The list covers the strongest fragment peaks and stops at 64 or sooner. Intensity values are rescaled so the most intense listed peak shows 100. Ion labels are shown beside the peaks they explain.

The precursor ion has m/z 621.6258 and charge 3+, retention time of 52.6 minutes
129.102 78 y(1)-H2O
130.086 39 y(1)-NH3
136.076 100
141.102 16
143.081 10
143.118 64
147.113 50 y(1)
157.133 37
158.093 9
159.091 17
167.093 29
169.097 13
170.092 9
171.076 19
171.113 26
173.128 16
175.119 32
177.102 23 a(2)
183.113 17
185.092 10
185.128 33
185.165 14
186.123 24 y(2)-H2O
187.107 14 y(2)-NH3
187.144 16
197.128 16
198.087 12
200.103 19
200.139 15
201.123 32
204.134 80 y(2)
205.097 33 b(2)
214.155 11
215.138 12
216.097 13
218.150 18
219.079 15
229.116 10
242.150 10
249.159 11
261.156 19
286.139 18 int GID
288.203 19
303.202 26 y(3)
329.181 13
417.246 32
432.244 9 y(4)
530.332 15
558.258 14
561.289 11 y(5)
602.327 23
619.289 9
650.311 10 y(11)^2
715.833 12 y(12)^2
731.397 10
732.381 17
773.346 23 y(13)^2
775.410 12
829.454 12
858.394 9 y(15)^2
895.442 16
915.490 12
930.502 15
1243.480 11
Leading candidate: FGIDMNTDH(cam)TLEEVGK 60%; or FGIDMNTD(cam)HTLEEVGK 5%

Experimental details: This one is from Escherichia coli. The protein sample was treated with trypsin for digestion. Peptides were fragmented with HCD and the spectra were recorded on Q Exactive.